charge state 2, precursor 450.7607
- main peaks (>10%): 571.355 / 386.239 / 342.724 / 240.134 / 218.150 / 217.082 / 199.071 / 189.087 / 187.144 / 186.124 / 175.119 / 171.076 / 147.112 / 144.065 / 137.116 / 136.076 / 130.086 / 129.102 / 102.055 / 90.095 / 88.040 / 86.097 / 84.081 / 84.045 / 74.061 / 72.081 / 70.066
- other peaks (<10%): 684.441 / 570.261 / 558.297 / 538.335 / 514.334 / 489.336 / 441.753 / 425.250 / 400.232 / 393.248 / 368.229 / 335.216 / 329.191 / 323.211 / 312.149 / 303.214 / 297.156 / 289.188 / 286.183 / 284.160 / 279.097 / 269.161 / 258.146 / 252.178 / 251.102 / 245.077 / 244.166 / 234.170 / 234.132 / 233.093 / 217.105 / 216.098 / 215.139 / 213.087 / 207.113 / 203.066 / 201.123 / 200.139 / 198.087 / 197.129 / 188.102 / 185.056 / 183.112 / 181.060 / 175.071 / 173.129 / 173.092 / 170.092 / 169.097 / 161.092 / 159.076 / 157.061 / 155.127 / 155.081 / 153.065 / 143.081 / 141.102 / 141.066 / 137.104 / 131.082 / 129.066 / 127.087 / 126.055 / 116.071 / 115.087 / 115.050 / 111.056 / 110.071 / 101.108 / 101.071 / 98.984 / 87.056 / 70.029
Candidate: DTLGKPAAK (99%)
Modifications: none; Chemical formula: C39H69N11O13; Explained intensity: 60%; Protein: Protein O-glucosyltransferase 1 (POGLUT1, Q8NBL1); Position in protein: 247-255; Species: Homo sapiens; Observed mass: 899.507 Da
Ion assignments:
| m/z | ion |
|---|---|
| 86.097 | imm L/I |
| 189.087 | a2 |
| 129.102 | y1-H2O |
| 84.081 | imm K-NH3 |
| 217.082 | b2 |
| 386.239 | y4 |
| 571.355 | y6 |
| 70.066 | imm P |
| 147.112 | y1 |
| 88.040 | a1 |
| 130.086 | y1-NH3 |
| 199.071 | b2-H2O |
| 187.144 | TL-CO internal |
| 240.134 | PAA internal |
| 186.124 | GK internal |
| 218.150 | y2 |
| 342.724 | y7²⁺ |
| 74.061 | imm T |
| 143.081 | AA internal |
| 115.087 | AA-CO internal |
| 684.441 | y7 |
| 169.097 | PA internal |
| 368.229 | y4-H2O |
| 215.139 | TL internal |
| 258.146 | b5²⁺ |
| 393.248 | y8²⁺ |
| 200.139 | y2-H2O |
| 286.183 | y6²⁺ |
| 197.129 | TL-H2O internal |
| 141.102 | PA-CO internal |
| 441.753 | precursor-H2O²⁺ |
| 289.188 | y3 |
| 201.123 | y2-NH3 |
| 101.108 | imm K |
| 514.334 | y5 |

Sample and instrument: Species: Homo sapiens. Sample details: material: eutopic endometrial stromal cells; clinical group: control (no endometriosis); method: SILAC spike-in standard, Q Exactive LC-MS/MS. Protein cleavage by trypsin. Fragmentation was done with HCD.